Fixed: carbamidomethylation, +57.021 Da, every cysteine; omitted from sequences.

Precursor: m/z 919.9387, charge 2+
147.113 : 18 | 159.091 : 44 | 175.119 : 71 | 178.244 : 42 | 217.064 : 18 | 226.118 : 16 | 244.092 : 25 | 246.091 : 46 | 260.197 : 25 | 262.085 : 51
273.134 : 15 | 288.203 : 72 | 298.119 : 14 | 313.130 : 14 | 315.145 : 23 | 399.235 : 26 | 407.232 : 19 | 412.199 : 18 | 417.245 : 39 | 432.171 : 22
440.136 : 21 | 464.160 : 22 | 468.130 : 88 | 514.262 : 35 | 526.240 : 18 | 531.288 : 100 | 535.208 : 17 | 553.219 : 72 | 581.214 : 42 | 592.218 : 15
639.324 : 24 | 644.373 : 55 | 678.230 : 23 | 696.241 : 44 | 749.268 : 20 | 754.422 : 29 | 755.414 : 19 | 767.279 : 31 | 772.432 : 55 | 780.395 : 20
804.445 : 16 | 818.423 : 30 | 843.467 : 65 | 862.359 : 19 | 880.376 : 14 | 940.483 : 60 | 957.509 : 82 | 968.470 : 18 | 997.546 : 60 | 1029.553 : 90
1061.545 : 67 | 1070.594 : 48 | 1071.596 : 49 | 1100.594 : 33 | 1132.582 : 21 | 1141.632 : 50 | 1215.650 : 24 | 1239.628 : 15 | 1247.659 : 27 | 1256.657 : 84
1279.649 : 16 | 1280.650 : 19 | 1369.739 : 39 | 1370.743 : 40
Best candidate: M(ox)NW(ox)QFAPQWNLMLK, very low, 25%; alternatively MNWQFAPQW(ox)NLM(ox)LK, very low, 15%
Peak assignments (first sequence): 147.11 = y1, 159.09 = W immonium, 260.20 = y2, 262.09 = b2, 464.16 = b3, 592.22 = b4, 804.45 = y6, 1029.55 = y8, 1100.59 = y9, 1247.66 = y10

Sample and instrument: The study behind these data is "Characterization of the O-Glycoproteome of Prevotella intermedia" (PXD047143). Taxonomy: Prevotella intermedia ATCC 25611 = DSM 20706. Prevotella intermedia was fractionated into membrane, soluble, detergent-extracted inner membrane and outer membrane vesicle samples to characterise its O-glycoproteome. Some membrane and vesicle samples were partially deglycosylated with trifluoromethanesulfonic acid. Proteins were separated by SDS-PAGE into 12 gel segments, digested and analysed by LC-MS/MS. Sample details: strain: ATCC 25611. The proteins underwent trypsin digestion. Data acquired on Orbitrap Fusion Lumos.